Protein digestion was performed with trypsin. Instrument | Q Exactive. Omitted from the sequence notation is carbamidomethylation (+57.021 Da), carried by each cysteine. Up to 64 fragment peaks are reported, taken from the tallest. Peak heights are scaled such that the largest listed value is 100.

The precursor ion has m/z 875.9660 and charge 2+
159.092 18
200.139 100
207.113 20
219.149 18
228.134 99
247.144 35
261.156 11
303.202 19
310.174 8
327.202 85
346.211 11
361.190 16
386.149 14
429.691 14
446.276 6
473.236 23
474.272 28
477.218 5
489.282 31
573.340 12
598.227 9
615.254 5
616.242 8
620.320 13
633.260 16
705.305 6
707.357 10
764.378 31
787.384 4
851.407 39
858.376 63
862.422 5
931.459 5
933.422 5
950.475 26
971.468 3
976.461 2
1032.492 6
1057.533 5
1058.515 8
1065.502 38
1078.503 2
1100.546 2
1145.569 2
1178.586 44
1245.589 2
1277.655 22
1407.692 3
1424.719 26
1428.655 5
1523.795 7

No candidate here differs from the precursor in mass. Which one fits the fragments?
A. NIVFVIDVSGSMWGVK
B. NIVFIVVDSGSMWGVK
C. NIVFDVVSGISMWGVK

The answer is A, NIVFVIDVSGSMWGVK. For the b and y ions, the match counts are 16 for A, 13 for B and 10 for C.

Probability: 99%
Ion assignments: y(3) +GVK at 303.202; y(4) +W at 489.282; y(5) +M at 620.320; y(6) +S at 707.357; y(7) +G at 764.378; y(8) +S at 851.407; y(9) +V at 950.475; y(10) +D at 1065.502; y(11) +I at 1178.586; y(12) +V at 1277.655; y(13) +F at 1424.719; y(14) +V at 1523.795; b(2) +NI at 228.134; b(3) +V at 327.202; b(4) +F at 474.272; b(5) +V at 573.340; y(13)-NH3 at 1407.692; b(3)-NH3 at 310.174; a(2) at 200.139; a(4) at 446.276; VF-CO internal at 219.149; VF internal at 247.144; VFV internal at 346.211; imm. W at 159.092